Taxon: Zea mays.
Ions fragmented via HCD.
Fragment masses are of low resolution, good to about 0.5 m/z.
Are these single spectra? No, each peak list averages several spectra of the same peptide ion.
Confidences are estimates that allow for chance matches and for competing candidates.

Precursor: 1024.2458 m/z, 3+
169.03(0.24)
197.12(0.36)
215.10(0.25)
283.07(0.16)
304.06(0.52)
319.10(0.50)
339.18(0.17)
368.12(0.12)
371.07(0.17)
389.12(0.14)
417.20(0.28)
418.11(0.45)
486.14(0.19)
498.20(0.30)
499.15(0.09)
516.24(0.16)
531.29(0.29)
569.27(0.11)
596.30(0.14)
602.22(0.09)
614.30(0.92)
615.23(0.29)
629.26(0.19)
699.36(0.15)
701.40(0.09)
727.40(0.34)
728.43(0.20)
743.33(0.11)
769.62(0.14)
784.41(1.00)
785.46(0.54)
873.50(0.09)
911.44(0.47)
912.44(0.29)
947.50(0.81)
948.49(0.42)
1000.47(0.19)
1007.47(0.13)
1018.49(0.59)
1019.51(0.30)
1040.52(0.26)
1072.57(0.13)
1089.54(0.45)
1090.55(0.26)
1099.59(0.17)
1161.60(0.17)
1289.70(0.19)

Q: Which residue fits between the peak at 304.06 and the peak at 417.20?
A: gap=113.14; residue=leucine or isoleucine (L/I); residue mass=113.08

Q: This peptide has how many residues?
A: 30 residues.

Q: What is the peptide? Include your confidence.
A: GVFINPALVEPFGLTLIEAAAYGLPVVATK
Conf.: near certain, 99%
Could also be: none

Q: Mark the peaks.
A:
319.10,y3
418.11,y4
614.30,y6
727.40,y7
784.41,y8
947.50,y9
1018.49,y10
1089.54,y11
1289.70,y13
304.06,b3
417.20,b4
531.29,b5
699.36,b7
911.44,b9
1040.52,b10
569.27,b11²⁺
596.30,y6-H2O
1000.47,y10-H2O
1072.57,y11-NH3
769.62,b15-H2O²⁺
1007.47,y20-NH3²⁺ or y20-H2O²⁺
615.23,y6 isotope
728.43,y7 isotope
785.46,y8 isotope
912.44,b9 isotope
948.49,y9 isotope
1019.51,y10 isotope
1090.55,y11 isotope

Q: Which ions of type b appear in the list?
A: b3, b4, b5, b7, b9, b10 and b11.

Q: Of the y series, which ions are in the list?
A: y3, y4, y6, y7, y8, y9, y10, y11 and y13.